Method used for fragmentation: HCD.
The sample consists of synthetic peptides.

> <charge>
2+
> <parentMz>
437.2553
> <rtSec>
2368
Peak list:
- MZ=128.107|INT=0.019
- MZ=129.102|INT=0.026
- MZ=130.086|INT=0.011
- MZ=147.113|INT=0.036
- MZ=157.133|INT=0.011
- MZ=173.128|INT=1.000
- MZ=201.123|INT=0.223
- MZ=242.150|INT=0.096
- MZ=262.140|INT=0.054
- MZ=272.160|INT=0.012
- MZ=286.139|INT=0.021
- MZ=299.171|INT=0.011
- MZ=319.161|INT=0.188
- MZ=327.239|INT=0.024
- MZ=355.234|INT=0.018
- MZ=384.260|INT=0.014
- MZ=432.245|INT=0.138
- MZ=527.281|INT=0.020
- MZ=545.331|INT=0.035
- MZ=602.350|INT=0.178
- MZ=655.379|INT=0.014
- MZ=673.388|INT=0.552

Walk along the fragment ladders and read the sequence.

The precursor sits at m/z 437.2553 with charge 2+, so the neutral mass is 872.496 Da.

y ions, from the C-terminus, starting at water plus a proton (19.018):
y1 147.113: +128.095 = K
y2 262.140: +115.027 = D
y3 319.161: +57.021 = G
y4 432.245: +113.084 = L/I
y5 545.331: +113.086 = L/I
y6 602.350: +57.019 = G
y7 673.388: +71.038 = A
Whole peptide (MH+) minus the last y ion: 200.12 = tentatively L/I + S, or T + V, order unknown

b fragments, read from the N-terminus, starting with one proton (1.007):
b2 201.123: +200.116 = tentatively L/I + S, or T + V, order unknown
b3 272.160: +71.037 = A

Result: <gap 200.116>AGLLGDK, incomplete where a mass is shown. Each L may be isoleucine.

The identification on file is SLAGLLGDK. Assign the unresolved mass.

200.116: SL, 200.116 by calculation
The whole peptide comes to 872.497 Da, against 872.496 measured.

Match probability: 0.99
Explained peaks: {"147.113": "y1", "262.140": "y2", "319.161": "y3", "432.245": "y4", "545.331": "y5", "602.350": "y6", "673.388": "y7", "201.123": "b2", "272.160": "b3", "129.102": "y1-H2O", "130.086": "y1-NH3", "655.379": "y7-H2O", "173.128": "a2", "242.150": "int. LAG", "286.139": "int. LGD", "355.234": "int. LAGL"}